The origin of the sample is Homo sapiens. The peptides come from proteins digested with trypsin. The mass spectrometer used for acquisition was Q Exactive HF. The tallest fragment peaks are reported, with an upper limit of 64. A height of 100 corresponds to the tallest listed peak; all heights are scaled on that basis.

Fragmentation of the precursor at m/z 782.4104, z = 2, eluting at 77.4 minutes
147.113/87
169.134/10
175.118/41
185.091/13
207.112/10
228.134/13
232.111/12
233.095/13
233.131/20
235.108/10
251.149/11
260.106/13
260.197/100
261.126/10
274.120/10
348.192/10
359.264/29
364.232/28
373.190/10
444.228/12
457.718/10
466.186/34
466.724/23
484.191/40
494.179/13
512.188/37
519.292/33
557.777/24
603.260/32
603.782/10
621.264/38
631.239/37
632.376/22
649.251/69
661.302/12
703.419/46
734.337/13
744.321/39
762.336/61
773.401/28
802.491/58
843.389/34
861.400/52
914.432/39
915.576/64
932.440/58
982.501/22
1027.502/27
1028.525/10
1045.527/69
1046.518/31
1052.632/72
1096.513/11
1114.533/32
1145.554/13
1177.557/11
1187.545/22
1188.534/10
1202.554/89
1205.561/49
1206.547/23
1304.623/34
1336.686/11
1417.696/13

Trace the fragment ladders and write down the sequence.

Taking the precursor at m/z 782.4104 with its charge of 2+, we get a neutral mass of 1562.806 Da.

y series, C-terminal end first, starting from the mass of water plus a proton (19.018):
y1 147.113: +128.095 = K
y2 260.197: +113.084 = L/I
y3 359.264: +99.067 = V
y4 519.292: +160.028 = C(+57.02)
y5 632.376: +113.084 = L/I
y6 703.419: +71.043 = A
y7 802.491: +99.072 = V
y8 915.576: +113.085 = L/I
y9 1052.632: +137.056 = H
Gap from the last y ion to MH+: 511.18 = a gap of unknown composition

b series read N-terminus first; origin at a proton (1.007):
b(n) 512.188: +511.181 = a gap of unknown composition
b(n) 649.251: +137.063 = H
b(n) 762.336: +113.085 = L/I
b(n) 861.400: +99.064 = V
b(n) 932.440: +71.040 = A
b(n) 1045.527: +113.087 = L/I
b(n) 1205.561: +160.034 = C(+57.02)
b(n) 1304.623: +99.062 = V
b(n) 1417.696: +113.073 = L/I
The gap from the last b ion to the whole peptide (MH+, less water) is 128.11, which corresponds to K

That gives [511.181]HLVALC[Carbamidomethyl]VLK; these steps do not settle the rest. Read L as L or I.

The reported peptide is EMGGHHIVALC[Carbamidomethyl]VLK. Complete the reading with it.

Gap 511.181 -> EMGGH (511.185)
The peptide's calculated mass is 1562.806 Da.

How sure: 99%
Peak labels: y1 (147.113), int C[Carbamidomethyl]V-CO (232.111), a2 (233.095), int HI (251.149), int C[Carbamidomethyl]V (260.106), y2 (260.197), int LC[Carbamidomethyl] (274.120), y3 (359.264), int LC[Carbamidomethyl]V (373.190), int VALC[Carbamidomethyl] (444.228), b9-H2O^2+ (457.718), b9^2+ (466.724), b5-H2O (494.179), b5 (512.188), y4 (519.292), b6-H2O (631.239), y5 (632.376), b6 (649.251), y6 (703.419), a7 (734.337), b7-H2O (744.321), b7 (762.336), precursor-H2O^2+ (773.401), y7 (802.491), b8-H2O (843.389), b8 (861.400), b9-H2O (914.432), y8 (915.576), b9 (932.440), b10-H2O (1027.502), b10 (1045.527), y9 (1052.632), a11 (1177.557), b11-H2O (1187.545), b11 (1205.561), b12 (1304.623), b13 (1417.696)